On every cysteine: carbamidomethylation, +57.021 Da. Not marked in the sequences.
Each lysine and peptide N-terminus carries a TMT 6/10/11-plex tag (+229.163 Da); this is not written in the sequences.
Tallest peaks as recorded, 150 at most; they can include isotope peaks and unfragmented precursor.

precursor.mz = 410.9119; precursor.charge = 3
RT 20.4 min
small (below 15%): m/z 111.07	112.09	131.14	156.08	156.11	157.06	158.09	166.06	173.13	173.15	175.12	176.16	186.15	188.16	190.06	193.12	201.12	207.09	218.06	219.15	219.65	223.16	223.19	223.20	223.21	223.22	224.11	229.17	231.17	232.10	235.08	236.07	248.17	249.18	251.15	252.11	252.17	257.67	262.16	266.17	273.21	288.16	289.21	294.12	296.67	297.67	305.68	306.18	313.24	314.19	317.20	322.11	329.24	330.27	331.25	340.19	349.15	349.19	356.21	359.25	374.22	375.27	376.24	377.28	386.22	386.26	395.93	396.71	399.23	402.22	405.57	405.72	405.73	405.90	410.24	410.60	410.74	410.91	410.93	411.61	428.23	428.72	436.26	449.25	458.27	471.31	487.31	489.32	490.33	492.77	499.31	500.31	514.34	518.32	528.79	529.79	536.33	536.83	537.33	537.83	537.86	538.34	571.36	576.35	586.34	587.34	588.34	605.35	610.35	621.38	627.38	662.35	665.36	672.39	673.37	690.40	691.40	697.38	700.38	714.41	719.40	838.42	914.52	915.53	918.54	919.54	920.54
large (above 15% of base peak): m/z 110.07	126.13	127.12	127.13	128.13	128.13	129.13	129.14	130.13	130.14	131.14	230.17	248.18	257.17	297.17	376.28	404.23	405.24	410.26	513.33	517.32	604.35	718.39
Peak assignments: 110.07: imm H, 230.17: cleaved tag, 127.13: reporter, 129.14: reporter, 130.14: reporter, 128.13: reporter, 127.12: reporter, 126.13: reporter, 131.14: reporter, 130.13: reporter, 129.13: reporter, 128.13: reporter, 257.17: y2++, 517.32: b3, 604.35: b4, 718.39: b5, 513.33: y2, 489.32: a3, 586.34: b4-H2O, 317.20: b1, 690.40: a5, 576.35: a4, 156.08: y1, 349.19: y4-NH3++, 697.38: y4-NH3, 700.38: b5-H2O, 518.32: b3 M+1, 305.68: y3-NH3++, 289.21: a1, 231.17: cleaved tag M+1, 499.31: b3-H2O, 605.35: b4 M+1, 111.07: imm H M+1, 257.67: y2++ M+1, 449.25: y6-NH3++, 610.35: y3-NH3, 627.38: y3, 410.91: prec+++, 587.34: b4-H2O M+1, 131.14: reporter, 514.34: y2 M+1, 914.52: y6, 490.33: a3 M+1, 588.34: b4-H2O M+2, 719.40: b5 M+1, 714.41: y4, 915.53: y6 M+1, 500.31: b3-H2O M+1, 314.19: y3++, 691.40: a5 M+1, 306.18: y3-NH3++ M+1
Candidate peptides:
  SLSSNKH: 55%
  SLSNSKH: 5%
Precursor neutral mass: 1229.714 Da

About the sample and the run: Material from Mus musculus was analysed. The study examines how protein isoform usage in the mouse heart changes with age and with isoproterenol-induced pathological hypertrophy, compared with the fetal gene program. Adult and aged mice of both sexes received saline or isoproterenol by osmotic pump for 7 or 14 days. Left ventricle proteomes were multiplexed with TMT 10-plex. Conditions of this sample: strain: C57BL/6J; material: heart left ventricle. Digestion of the proteins employed trypsin. Fragmentation: HCD; instrument: Q Exactive.